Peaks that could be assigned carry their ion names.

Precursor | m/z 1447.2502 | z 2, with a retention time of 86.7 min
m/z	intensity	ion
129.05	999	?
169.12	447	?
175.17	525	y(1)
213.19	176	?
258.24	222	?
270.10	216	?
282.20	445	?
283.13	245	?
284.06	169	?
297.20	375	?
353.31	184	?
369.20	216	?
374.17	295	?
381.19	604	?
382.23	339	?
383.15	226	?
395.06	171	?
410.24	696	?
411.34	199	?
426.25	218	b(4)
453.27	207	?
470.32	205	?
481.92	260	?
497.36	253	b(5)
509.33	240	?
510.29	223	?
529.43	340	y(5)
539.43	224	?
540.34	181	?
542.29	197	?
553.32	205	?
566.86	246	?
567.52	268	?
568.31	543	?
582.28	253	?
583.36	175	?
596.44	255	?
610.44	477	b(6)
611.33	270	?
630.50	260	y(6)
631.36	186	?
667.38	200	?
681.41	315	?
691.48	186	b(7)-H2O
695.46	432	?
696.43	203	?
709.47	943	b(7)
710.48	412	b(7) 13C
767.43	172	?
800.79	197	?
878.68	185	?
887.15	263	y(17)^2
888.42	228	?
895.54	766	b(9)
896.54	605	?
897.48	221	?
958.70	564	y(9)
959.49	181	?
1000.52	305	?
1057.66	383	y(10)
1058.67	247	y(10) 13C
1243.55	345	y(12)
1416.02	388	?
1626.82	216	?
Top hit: AEKPAIVGEPEM(ox)PATIADVAQETGALLR, 0.90
PTMs: oxidation on M12
Formula: C125H209N33O43S
Backbone bonds with an ion: 12 of 27
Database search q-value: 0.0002
Neutral mass: 2892.486 Da

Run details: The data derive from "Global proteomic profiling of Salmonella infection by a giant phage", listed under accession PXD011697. Recorded for this sample: organism: Salmonella enterica serovar Typhimurium; material: cells; medium: M9CA medium with glucose. Digestion protease: trypsin. Analysis was carried out on Orbitrap Fusion Lumos. The fragment scans are low resolution (about ±0.5 m/z).